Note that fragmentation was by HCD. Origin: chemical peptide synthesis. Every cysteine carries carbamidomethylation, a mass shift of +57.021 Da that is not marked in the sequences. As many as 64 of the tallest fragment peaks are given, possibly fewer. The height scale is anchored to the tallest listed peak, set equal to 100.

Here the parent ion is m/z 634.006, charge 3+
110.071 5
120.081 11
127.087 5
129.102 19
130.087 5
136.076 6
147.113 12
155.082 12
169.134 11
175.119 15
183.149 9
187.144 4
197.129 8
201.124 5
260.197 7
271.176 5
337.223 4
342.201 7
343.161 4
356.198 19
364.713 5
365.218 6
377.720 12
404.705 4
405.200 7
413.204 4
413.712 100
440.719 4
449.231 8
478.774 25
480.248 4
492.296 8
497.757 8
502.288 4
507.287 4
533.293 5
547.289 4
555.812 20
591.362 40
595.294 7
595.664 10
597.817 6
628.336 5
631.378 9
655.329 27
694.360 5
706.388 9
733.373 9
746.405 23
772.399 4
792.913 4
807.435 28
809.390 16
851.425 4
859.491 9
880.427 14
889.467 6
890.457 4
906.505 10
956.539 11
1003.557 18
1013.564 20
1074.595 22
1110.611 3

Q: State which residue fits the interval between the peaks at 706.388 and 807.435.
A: The difference is 101.047, which corresponds to threonine (T), residue mass 101.048.

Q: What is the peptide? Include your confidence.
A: DRRPSVDAPVTDVGFLR
Est. probability: 99%

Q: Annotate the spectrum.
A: 120.081 is imm. F; 169.134 is internal PV-CO; 175.119 is y1; 197.129 is internal PV; 201.124 is internal VT; 271.176 is y2-NH3; 356.198 is b6++; 404.705 is b7-H2O++; 405.200 is b7-NH3++; 413.204 is internal PVTD; 413.712 is b7++; 440.719 is b8-NH3++; 449.231 is b8++; 492.296 is y4; 497.757 is b9++; 502.288 is y9++; 547.289 is b10++; 591.362 is y5; 595.294 is b5-NH3; 595.664 is y16+++; 597.817 is b11++; 628.336 is parent-NH3+++; 655.329 is b12++; 694.360 is b6-NH3; 706.388 is y6; 733.373 is b14++; 807.435 is y7; 809.390 is b7-NH3; 880.427 is b8-NH3; 906.505 is y8; 1003.557 is y9; 1074.595 is y10